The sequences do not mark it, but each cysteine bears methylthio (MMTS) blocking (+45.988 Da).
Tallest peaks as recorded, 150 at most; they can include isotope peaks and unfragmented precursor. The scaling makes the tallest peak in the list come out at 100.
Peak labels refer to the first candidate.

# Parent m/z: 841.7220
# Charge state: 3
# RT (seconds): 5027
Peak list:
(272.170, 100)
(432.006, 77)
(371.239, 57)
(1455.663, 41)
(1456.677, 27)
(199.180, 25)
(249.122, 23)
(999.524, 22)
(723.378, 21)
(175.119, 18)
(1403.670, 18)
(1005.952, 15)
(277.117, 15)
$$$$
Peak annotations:
175.119 y1 +R
272.170 y2 +P
371.239 y3 +V
999.524 y9
1403.670 y13
277.117 b2 +FE
249.122 a2
Sequence: FEPDSDTQTVTSSENTQDAVVPR
ID confidence: good, 90%
Molecular formula: C104H163N29O44
Theoretical neutral mass: 2522.1409 Da
Mass error: +1.3 ppm
Share of listed intensity explained: 55%
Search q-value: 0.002

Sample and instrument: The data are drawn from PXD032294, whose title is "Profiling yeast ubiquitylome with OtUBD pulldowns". The biological material was derived from Saccharomyces cerevisiae. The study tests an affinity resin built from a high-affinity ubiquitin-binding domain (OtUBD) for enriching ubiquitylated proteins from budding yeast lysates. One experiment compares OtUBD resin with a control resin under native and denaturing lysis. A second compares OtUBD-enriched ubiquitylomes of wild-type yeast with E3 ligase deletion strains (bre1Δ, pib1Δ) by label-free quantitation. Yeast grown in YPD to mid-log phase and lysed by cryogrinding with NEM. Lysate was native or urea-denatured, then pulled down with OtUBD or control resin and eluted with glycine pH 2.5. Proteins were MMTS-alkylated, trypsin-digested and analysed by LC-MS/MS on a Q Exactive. Conditions of this sample: material: whole cell lysate, affinity pulldown eluate; medium: YPD; time: mid-exponential phase. Digested with trypsin. Data were collected on Q Exactive.